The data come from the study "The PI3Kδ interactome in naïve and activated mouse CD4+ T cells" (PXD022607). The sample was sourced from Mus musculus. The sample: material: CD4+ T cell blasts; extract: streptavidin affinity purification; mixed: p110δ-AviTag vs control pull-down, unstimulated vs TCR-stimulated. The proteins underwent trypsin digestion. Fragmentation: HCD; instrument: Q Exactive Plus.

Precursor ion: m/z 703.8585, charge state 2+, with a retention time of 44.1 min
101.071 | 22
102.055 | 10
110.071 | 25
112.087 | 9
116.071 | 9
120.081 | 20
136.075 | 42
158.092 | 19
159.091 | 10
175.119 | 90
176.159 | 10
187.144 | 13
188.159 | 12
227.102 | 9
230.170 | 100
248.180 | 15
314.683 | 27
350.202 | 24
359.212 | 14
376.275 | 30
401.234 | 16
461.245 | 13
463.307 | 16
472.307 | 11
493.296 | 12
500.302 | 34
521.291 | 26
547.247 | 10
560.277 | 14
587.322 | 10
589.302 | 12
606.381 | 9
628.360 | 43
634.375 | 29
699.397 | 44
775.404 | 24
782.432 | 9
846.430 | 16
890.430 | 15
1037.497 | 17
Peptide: [TMT6plex]-GSFLPEEQDR (confidence 90%)
PTMs: a TMT 6/10/11-plex tag on the N-terminus | Share of listed intensity explained: 40% | Protein match: Kinesin-like protein KIF15 (Kif15, Q6P9L6) | Species: Mus musculus | Precursor neutral mass: 1405.702 Da
Assignments: {"101.071": "imm(Q)", "102.055": "imm(E)", "112.087": "imm(R-NH3)", "120.081": "imm(F)", "158.092": "y1-NH3+", "175.119": "y1+", "230.170": "intact tag", "493.296": "a3+", "521.291": "b3+", "547.247": "y4+", "606.381": "a4+", "634.375": "b4+"}